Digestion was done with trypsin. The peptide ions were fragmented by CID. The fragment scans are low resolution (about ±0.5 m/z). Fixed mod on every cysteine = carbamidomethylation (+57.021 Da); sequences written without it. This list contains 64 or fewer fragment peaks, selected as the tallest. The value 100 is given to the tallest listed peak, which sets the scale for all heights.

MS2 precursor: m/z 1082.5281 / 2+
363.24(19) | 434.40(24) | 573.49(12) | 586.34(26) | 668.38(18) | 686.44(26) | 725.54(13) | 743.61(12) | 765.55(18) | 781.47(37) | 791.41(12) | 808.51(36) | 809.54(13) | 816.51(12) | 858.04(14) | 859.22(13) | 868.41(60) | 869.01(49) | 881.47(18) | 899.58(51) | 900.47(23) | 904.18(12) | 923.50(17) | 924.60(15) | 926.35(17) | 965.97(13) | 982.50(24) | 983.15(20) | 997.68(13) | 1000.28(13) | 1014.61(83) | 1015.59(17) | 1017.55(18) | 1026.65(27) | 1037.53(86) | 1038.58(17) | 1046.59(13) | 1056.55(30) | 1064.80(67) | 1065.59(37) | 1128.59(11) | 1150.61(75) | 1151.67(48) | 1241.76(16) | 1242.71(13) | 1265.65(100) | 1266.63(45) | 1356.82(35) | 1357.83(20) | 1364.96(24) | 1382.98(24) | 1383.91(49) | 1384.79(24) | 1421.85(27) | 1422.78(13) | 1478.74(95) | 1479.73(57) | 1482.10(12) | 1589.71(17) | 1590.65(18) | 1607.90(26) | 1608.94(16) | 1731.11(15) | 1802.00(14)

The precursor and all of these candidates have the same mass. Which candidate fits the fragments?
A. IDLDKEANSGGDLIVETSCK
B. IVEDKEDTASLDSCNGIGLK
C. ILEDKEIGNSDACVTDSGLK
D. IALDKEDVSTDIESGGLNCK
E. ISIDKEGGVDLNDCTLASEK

Which one? E, ISIDKEGGVDLNDCTLASEK.

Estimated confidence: firm
Fragment matches:
363.24  y3
434.40  y4
668.38  b6-H2O
686.44  b6
725.54  b7-H2O
743.61  b7
791.41  y7-NH3
808.51  y7
809.54  y7 M+1
868.41  y16++
881.47  b9-H2O
899.58  b9
900.47  b9 M+1
923.50  y8
982.50  y18++
1014.61  b10
1015.59  b10 M+1
1037.53  y9
1038.58  y9 M+1
1150.61  y10
1151.67  y10 M+1
1241.76  b12
1242.71  b12 M+1
1265.65  y11
1266.63  y11 M+1
1356.82  b13
1357.83  b13 M+1
1421.85  y13
1422.78  y13 M+1
1478.74  y14
1479.73  y14 M+1
1607.90  y15
1608.94  y15 M+1
1802.00  b17